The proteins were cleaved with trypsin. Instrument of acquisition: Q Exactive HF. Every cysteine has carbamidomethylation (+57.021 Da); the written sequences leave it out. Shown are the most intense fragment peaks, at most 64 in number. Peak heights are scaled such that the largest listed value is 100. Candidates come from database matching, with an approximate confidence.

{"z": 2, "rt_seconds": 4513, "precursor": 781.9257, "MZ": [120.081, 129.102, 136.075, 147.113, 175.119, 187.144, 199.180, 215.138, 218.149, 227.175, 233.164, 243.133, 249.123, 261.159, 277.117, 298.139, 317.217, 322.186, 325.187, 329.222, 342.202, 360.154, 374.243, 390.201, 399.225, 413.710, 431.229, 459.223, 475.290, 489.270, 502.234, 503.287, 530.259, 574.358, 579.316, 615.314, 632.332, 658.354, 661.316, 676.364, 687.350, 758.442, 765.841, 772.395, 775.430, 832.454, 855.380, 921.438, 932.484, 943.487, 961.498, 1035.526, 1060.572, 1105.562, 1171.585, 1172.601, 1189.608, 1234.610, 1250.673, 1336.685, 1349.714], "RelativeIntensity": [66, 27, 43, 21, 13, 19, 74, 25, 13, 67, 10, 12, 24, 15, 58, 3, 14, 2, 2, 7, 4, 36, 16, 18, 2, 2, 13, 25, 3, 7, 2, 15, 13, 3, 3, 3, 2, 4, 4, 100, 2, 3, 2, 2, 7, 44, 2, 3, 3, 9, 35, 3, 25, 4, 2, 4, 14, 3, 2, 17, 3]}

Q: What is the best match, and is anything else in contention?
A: ILFEVEGVPFDVAK
Confidence: 99%

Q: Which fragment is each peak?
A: 147.11 y1 | 218.15 y2 | 317.22 y3 | 579.32 y5 | 676.36 y6 | 775.43 y7 | 832.45 y8 | 961.50 y9 | 1060.57 y10 | 1189.61 y11 | 1336.69 y12 | 227.18 b2 | 374.24 b3 | 503.29 b4 | 129.10 y1-H2O | 658.35 y6-H2O | 943.49 y9-H2O | 199.18 a2 | 475.29 a4 | 233.16 internal-LF-CO | 249.12 internal-FE-CO | 261.16 internal-LF | 277.12 internal-FE | 360.15 internal-PFD | 390.20 internal-LFE | 459.22 internal-VPFD | 489.27 internal-LFEV | 530.26 internal-PFDVA | 120.08 immonium F

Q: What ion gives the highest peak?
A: The signal at m/z 676.364 is annotated y6: the last 6 residues (PFDVAK), charge 1+.

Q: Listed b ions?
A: b2, b3 and b4.